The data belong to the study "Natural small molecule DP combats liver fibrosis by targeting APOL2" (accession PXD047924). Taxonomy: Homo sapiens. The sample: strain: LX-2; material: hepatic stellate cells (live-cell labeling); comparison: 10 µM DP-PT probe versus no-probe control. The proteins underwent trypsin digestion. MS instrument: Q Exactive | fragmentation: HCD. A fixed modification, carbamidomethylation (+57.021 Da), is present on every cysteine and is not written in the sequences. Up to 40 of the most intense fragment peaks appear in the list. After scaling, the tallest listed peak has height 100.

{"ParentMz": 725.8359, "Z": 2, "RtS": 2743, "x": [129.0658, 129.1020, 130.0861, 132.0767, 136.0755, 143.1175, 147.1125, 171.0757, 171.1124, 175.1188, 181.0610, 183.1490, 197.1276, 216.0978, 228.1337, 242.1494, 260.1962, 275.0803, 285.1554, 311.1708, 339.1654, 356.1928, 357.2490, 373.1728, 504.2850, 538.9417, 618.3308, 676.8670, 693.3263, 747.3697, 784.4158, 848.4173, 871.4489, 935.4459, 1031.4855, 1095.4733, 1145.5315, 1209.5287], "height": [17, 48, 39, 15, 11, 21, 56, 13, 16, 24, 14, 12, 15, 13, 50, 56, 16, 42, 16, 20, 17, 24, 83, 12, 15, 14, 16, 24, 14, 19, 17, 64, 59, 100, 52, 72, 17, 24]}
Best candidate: AGLNCSTENM[Oxidation]PIK
Chance of being right: 99%
Modifications: oxidation on M10
Molecular formula: C58H99N17O22S2
Monoisotopic mass: 1449.6592 Da
Error: -1.3 ppm
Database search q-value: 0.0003
Protein match: Eukaryotic translation initiation factor 2 subunit 1 (EIF2S1, P05198)
Species: Homo sapiens
Neutral mass: 1449.657 Da
Residues the ladder does not order: A1-G2
Matched peaks: y1 147.1125; y2 260.1962; y3 357.2490; y4 504.2850; y5 618.3308; y6 747.3697; y7 848.4173; y8 935.4459; y9 1095.4733; y10 1209.5287; b2 129.0658; b3 242.1494; b4 356.1928; y1-H2O 129.1020; y1-NH3 130.0861; y7-CH4SO 784.4158; y8-CH4SO 871.4489; y9-CH4SO 1031.4855; y10-CH4SO 1145.5315; b4-NH3 339.1654; int GL-CO 143.1175; int GL 171.1124; int LN 228.1337; int NC 275.0803; int GLN 285.1554